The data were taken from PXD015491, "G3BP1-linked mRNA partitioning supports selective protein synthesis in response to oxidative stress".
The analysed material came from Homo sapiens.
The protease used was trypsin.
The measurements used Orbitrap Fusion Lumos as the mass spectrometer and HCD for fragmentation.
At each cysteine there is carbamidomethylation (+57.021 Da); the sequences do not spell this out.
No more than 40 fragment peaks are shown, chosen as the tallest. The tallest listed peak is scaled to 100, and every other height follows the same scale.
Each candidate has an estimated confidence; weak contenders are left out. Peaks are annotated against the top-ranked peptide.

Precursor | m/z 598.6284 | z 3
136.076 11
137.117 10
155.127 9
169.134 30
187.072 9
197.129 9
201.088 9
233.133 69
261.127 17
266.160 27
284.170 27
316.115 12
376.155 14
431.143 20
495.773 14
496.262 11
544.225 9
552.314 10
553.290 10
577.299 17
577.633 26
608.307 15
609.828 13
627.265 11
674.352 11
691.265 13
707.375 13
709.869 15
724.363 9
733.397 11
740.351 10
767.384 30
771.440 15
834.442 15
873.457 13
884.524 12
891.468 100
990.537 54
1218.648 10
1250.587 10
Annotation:
137.117 → y1-H2O
155.127 → y1
187.072 → internal DA
197.129 → b2-CH4SO
201.088 → internal AE
233.133 → a2
261.127 → b2
266.160 → y2-H2O
284.170 → y2
316.115 → internal DAE
376.155 → b3
431.143 → internal DAED
495.773 → y9²⁺
552.314 → y10²⁺
577.299 → prec-CH4SO³⁺
577.633 → prec-CH4SO³⁺ M+1
609.828 → y11²⁺
627.265 → b6-CH4SO
674.352 → y12²⁺
691.265 → b6
709.869 → y13²⁺
733.397 → y6
740.351 → b7-CH4SO
767.384 → y14²⁺
834.442 → y7
873.457 → y8-H2O
891.468 → y8
990.537 → y9
1218.648 → y11
ID: M(+15.99)LDAEDIVGTAR(+10.01)PDEK(+8.01)
Estimated confidence: 99%
Lower-ranked matches: n/a
PTMs: oxidation on M1, a heavy SILAC label on R12 and a heavy SILAC label on K16
Formula: C61[13C]12H122N14[15N]6O29S
Calculated mass: 1792.8632 Da
Precursor error: +0.1 ppm
Share of listed intensity explained: 81%
Measured neutral mass: 1792.863 Da
Order not fixed by the main ion series: M1-L2, A11-D14